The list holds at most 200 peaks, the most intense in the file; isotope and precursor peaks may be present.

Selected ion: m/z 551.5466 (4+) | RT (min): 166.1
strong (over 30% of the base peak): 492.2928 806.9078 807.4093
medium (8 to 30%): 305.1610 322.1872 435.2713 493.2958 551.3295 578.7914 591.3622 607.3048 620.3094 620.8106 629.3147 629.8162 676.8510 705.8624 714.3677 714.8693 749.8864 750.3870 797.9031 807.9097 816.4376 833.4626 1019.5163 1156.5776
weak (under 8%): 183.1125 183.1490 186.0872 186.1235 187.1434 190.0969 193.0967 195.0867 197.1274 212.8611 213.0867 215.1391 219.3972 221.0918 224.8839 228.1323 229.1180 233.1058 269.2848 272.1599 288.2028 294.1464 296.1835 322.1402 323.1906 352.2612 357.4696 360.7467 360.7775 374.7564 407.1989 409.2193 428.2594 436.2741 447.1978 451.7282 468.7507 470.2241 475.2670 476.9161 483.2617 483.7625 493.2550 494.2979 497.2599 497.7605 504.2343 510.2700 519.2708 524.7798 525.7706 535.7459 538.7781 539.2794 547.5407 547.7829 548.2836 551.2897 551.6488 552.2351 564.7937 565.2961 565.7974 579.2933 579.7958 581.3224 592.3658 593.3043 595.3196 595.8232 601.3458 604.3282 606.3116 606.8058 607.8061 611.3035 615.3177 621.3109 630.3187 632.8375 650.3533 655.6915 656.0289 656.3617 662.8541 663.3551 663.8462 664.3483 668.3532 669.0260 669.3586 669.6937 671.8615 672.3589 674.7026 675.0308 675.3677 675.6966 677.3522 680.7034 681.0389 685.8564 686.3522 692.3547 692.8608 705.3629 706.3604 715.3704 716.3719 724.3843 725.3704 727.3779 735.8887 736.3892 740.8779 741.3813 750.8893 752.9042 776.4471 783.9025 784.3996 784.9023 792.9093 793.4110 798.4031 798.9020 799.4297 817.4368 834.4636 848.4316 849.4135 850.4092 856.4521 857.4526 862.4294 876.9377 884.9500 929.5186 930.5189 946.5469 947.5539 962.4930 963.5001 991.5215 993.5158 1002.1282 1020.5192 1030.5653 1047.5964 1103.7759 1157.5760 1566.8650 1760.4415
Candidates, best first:
* YGTLREELGHTLGANVGIFR | 99%
Molecular formula: C98H155N29O29
Calculated monoisotopic mass: 2202.1546 Da
Backbone bonds with an ion: 15 of 19
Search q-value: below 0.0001
Observed mass: 2202.157 Da
Order taken from the database: L4-E7, F19-R20
What each peak is:
186.0872,internal AN
187.1434,internal TL-28
193.0967,a2
195.0867,internal GH
197.1274,internal TL-18
215.1391,internal TL
221.0918,b2
272.1599,internal GTL
294.1464,a3
296.1835,y5^2
305.1610,y2-17
322.1402,b3
322.1872,y2
323.1906,y2+i
409.2193,internal LGHT
428.2594,internal GTLR
435.2713,y3
436.2741,y3+i
475.2670,y4-17
492.2928,y4
493.2958,y4+i
494.2979,y4+2i
578.7914,b10^2
579.2933,b10^2+i
579.7958,b10^2+2i
591.3622,y5
592.3658,y5+i
620.3094,b11-18^2
620.8106,b11-18^2+i
621.3109,b11-18^2+2i
629.3147,b11^2
629.8162,b11^2+i
630.3187,b11^2+2i
676.8510,b12-18^2
677.3522,b12-18^2+i
680.7034,y19^3
681.0389,y19^3+i
685.8564,b12^2
686.3522,b12^2+i
705.3629,b13-18^2
714.3677,b13^2
714.8693,b13^2+i
715.3704,b13^2+2i
740.8779,b14-18^2
741.3813,b14-18^2+i
749.8864,b14^2
750.3870,b14^2+i
750.8893,b14^2+2i
776.4471,y7
797.9031,b15-18^2
798.4031,b15-18^2+i
798.9020,b15-18^2+2i
806.9078,b15^2
807.4093,b15^2+i
807.9097,b15^2+2i
816.4376,y8-17
817.4368,y8-17+i
833.4626,y8
834.4636,y8+i
849.4135,b7
850.4092,b7+i
884.9500,b17^2
929.5186,y9-17
930.5189,y9-17+i
946.5469,y9
947.5539,y9+i
962.4930,b8
963.5001,b8+i
991.5215,a9
1019.5163,b9
1020.5192,b9+i
1030.5653,y10-17
1047.5964,y10
1156.5776,b10
1157.5760,b10+i

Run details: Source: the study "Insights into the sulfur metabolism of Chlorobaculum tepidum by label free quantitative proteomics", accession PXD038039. Species sampled: Chlorobaculum tepidum TLS. Sample conditions: material: whole cell lysate; time: 20 hours post incubation. Proteolysis was carried out with trypsin. Fragmentation: HCD.